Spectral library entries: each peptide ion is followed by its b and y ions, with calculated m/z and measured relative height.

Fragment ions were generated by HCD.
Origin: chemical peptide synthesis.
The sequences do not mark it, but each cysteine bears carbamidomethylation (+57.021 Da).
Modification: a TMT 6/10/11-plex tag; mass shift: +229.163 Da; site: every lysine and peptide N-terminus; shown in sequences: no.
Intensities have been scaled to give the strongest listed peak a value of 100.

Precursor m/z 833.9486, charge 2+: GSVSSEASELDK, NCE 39
287.1917:19.0 [b1]; 374.2237:44.0 [b2]; 376.2757:100.0 [y1]; 473.2921:26.0 [b3]; 491.3027:17.0 [y2]; 560.3242:18.0 [b4]; 604.3867:14.0 [y3]; 647.3562:11.0 [b5]
733.4293:5.0 [y4]; 776.3987:23.0 [b6]; 820.4614:8.0 [y5]; 847.4359:11.0 [b7]; 891.4985:7.0 [y6]; 934.4679:8.0 [b8]; 1020.5411:2.0 [y7]; 1063.5105:9.0 [b9]
1107.5731:3.0 [y8]; 1176.5946:3.0 [b10]; 1194.6051:4.0 [y9]; 1291.6215:9.0 [b11]; 1293.6736:2.0 [y10]

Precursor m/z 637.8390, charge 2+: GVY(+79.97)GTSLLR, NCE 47
175.1190:100.0 [y1]; 287.1917:27.0 [b1]; 288.2030:13.0 [y2]; 386.2601:28.0 [b2]; 401.2871:7.0 [y3]; 488.3191:8.0 [y4]; 589.3668:5.0 [y5]; 629.2897:13.0 [b3]
646.3882:5.0 [y6]; 686.3112:13.0 [b4]; 787.3589:7.0 [b5]; 874.3909:5.0 [b6]; 889.4179:2.0 [y7]

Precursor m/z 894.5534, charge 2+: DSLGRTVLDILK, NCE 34
345.1971:51.0 [b1]; 376.2757:34.0 [y1]; 432.2292:1.0 [b2]; 489.3598:9.0 [y2]; 545.3132:2.0 [b3]; 593.8351:13.0 [b9^2]; 602.4438:47.0 [y3]; 622.4004:2.0 [y9^2]
650.3771:4.0 [b10^2]; 678.9424:2.0 [y10^2]; 706.9192:3.0 [b11^2]; 717.4708:4.0 [y4]; 722.4584:100.0 [y11^2]; 758.4358:4.0 [b5]; 929.6233:3.0 [y6]; 958.5519:2.0 [b7]
1030.6710:3.0 [y7]; 1071.6360:3.0 [b8]; 1186.6630:25.0 [b9]; 1299.7469:2.0 [b10]; 1412.8311:4.0 [b11]

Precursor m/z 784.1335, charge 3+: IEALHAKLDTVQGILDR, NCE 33
175.1190:100.0 [y1]; 290.1459:5.4 [y2]; 343.2543:39.1 [b1]; 397.2421:7.6 [b5^2]; 403.2299:6.5 [y3]; 472.2969:40.2 [b2]; 543.3340:43.5 [b3]; 573.3355:12.0 [y5]
611.3896:27.2 [b7^2]; 656.4180:45.7 [b4]; 667.9316:15.2 [b8^2]; 701.3940:14.1 [y6]; 725.4451:64.1 [b9^2]; 743.9432:14.1 [y11^2]; 775.9689:15.2 [b10^2]; 779.4617:25.0 [y12^2]
793.4769:25.0 [b5]; 800.4625:10.9 [y7]; 825.5032:14.1 [b11^2]; 847.9912:29.3 [y13^2]; 864.5141:14.1 [b6]; 889.5325:18.5 [b12^2]; 901.5101:81.5 [y8]; 904.5332:13.0 [y14^2]
918.0432:28.3 [b13^2]; 940.0518:17.4 [y15^2]; 974.5852:12.0 [b14^2]; 1004.5731:25.0 [y16^2]; 1016.5371:21.7 [y9]; 1088.6407:42.4 [b16^2]; 1129.6212:23.9 [y10]; 1486.8790:9.8 [y11]
1557.9161:9.8 [y12]

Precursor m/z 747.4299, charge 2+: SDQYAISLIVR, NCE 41
175.1190:100.0 [y1]; 274.1874:10.0 [y2]; 317.2022:16.0 [b1]; 387.2714:8.0 [y3]; 432.2292:54.0 [b2]; 500.3555:6.0 [y4]; 560.2878:50.0 [b3]; 587.3875:8.0 [y5]
700.4716:8.0 [y6]; 723.3511:55.0 [b4]; 771.5087:11.0 [y7]; 794.3882:77.0 [b5]; 907.4723:26.0 [b6]; 934.5720:8.0 [y8]; 994.5043:30.0 [b7]; 1062.6306:36.0 [y9]
1107.5884:4.0 [b8]; 1177.6576:7.0 [y10]

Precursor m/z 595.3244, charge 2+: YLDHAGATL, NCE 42
132.1019:3.0 [y1]; 233.1496:7.0 [y2]; 379.7054:73.0 [b4^2]; 393.2336:10.0 [b1]; 415.2239:15.0 [b5^2]; 443.7346:29.0 [b6^2]; 479.2532:2.0 [b7^2]; 506.3176:8.0 [b2]
621.3445:100.0 [b3]; 758.4034:6.0 [b4]; 829.4406:1.0 [b5]; 886.4620:1.0 [b6]

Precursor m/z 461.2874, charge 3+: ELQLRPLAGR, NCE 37
175.1190:29.0 [y1]; 232.1404:6.0 [y2]; 257.1608:12.0 [y5^2]; 303.1775:17.0 [y3]; 335.2114:2.0 [y6^2]; 359.2128:27.0 [b1]; 391.7534:5.0 [y7^2]; 416.2616:12.0 [y4]
435.2740:21.0 [b5^2]; 455.7827:3.0 [y8^2]; 472.2969:33.0 [b2]; 483.8003:2.0 [b6^2]; 512.3247:26.0 [y9^2]; 513.3143:100.0 [y5]; 540.3423:10.0 [b7^2]; 575.8609:9.0 [b8^2]
600.3555:44.0 [b3]; 604.3716:16.0 [b9^2]; 713.4395:13.0 [b4]

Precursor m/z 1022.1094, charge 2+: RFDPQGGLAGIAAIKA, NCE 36
386.2713:9.0 [b1]; 447.3128:19.0 [y2]; 533.3397:2.0 [b2]; 560.3969:9.0 [y3]; 614.8354:3.0 [b10^2]; 631.4340:8.0 [y4]; 648.3667:100.0 [b3]; 671.3774:3.0 [b11^2]
702.4711:9.0 [y5]; 706.8960:5.0 [b12^2]; 742.4146:4.0 [b13^2]; 815.5552:1.0 [y6]; 872.5767:5.0 [y7]; 943.6138:3.0 [y8]; 977.5856:6.0 [b15^2]; 1056.6979:1.0 [y9]
1113.7194:1.0 [y10]; 1170.7407:3.0 [y11]; 1228.6636:1.0 [b10]; 1341.7477:1.0 [b11]; 1395.8522:22.0 [y13]; 1412.7848:1.0 [b12]; 1483.8219:1.0 [b13]; 1596.9059:2.0 [b14]